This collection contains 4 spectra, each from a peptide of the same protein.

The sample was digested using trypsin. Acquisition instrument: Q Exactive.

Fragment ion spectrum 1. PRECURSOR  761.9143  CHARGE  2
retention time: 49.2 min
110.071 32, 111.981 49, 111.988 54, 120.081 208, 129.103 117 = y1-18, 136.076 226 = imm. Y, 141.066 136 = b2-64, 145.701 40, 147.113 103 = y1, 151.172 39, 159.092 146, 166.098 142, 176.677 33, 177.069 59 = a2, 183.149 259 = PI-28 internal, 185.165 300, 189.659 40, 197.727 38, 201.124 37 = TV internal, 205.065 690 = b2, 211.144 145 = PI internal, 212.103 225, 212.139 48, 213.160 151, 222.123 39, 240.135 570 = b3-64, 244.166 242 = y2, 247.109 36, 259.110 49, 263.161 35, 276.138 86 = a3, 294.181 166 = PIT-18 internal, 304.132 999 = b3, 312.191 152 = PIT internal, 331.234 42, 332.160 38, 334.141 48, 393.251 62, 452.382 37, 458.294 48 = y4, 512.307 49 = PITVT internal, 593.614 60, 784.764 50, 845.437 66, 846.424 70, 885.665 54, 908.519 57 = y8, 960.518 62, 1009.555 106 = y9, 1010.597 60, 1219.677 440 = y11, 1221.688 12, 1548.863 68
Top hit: M[+15.9949]GVPITVTSYTLPK, probability 0.99

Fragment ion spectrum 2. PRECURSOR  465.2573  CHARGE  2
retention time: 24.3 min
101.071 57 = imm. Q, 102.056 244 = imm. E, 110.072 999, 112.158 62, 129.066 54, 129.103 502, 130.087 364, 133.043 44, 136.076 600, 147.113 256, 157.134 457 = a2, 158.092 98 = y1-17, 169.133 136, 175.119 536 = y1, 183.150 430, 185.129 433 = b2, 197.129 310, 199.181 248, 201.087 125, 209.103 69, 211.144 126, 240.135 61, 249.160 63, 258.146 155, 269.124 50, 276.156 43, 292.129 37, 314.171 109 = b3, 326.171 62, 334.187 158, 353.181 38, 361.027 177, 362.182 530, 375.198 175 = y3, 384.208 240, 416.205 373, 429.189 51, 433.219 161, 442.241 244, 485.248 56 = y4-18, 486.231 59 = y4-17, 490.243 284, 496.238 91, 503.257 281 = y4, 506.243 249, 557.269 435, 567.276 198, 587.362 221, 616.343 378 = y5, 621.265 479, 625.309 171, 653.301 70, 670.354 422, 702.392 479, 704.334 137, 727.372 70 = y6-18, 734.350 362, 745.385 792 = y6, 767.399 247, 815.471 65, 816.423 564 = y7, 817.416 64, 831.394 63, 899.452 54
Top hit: LAEIQAER, probability 0.99

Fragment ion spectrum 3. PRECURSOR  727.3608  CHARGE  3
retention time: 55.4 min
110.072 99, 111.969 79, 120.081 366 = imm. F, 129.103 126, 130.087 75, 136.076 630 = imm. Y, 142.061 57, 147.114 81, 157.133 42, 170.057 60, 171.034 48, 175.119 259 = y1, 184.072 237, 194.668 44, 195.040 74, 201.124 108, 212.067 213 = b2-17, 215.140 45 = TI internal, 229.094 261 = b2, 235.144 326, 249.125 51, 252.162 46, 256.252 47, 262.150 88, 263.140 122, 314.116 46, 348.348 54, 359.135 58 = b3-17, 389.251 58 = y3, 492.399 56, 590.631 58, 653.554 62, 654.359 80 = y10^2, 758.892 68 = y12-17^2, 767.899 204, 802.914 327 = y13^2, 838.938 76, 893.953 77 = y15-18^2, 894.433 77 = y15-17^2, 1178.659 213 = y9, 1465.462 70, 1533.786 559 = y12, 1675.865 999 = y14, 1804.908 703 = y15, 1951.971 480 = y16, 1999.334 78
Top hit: NNFEAAPEEYRELVETIR, probability 0.99

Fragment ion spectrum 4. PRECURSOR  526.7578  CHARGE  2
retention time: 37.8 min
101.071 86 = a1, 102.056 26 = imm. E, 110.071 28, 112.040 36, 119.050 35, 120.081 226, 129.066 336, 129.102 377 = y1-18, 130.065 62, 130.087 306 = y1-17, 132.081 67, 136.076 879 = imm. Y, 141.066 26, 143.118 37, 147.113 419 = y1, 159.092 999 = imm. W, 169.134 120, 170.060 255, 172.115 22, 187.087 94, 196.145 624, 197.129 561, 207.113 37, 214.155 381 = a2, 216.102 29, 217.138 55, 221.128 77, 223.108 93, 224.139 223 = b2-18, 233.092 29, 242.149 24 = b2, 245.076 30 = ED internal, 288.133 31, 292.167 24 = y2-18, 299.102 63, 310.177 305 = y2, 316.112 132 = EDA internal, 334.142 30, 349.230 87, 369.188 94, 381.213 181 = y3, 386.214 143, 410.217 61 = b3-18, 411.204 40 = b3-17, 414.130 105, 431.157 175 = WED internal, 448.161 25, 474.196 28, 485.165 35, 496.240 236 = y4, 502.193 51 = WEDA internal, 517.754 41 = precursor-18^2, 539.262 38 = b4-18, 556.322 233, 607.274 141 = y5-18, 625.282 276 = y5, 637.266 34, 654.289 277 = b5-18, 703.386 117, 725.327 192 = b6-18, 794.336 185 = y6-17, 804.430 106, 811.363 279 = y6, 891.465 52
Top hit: QIWEDAYK, probability 0.99

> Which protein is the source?
HDOD domain-containing protein (TPE_2293, S5ZQ42, Treponema pedis).

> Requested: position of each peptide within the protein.
MGVPITVTSYTLPK (20-33), QIWEDAYK (328-335), LAEIQAER (381-388), NNFEAAPEEYRELVETIR (429-446).

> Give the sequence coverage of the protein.
In residues: 48 of 493, or 10%.